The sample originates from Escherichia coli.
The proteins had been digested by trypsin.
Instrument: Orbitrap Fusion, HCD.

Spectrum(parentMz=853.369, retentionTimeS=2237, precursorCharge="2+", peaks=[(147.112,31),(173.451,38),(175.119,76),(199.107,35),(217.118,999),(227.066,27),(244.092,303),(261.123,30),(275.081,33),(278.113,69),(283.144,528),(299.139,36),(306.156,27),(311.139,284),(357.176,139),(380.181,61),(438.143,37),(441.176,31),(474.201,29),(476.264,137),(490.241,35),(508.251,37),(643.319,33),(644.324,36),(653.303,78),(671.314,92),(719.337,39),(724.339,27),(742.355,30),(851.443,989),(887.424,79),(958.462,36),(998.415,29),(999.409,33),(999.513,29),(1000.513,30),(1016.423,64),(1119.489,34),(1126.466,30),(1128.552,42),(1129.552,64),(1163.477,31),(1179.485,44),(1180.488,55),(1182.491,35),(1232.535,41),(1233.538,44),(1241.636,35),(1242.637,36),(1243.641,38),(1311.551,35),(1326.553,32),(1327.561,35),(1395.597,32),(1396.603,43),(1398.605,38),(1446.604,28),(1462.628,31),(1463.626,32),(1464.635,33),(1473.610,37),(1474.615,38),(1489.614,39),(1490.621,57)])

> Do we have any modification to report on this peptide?
Yes, list carbamidomethylation on C5.

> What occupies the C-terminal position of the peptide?
The residue is threonine (T).

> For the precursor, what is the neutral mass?
It is 1704.723 Da, since (m/z − 1.00728) × 2 gives that value.

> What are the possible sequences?
FYYNC[Carbamidomethyl]APAHTTYPT
How sure: 99%
Next best: none

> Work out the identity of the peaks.
217.118 = y2, 380.181 = y3, 719.337 = y6, 887.424 = y8, 958.462 = y9, 1232.535 = y11, 1395.597 = y12, 311.139 = b2, 474.201 = b3, 1326.553 = b11, 1489.614 = b12, 199.107 = y2-H2O, 283.144 = a2, 306.156 = internal PAH, 438.143 = internal YNC[Carbamidomethyl], 441.176 = internal YYN, 508.251 = internal PAHTT, 671.314 = internal PAHTTY, 1233.538 = y11 13C, 1327.561 = b11 13C, 1396.603 = y12 13C, 1490.621 = b12 13C

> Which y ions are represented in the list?
y2, y3, y6, y8, y9, y11 and y12.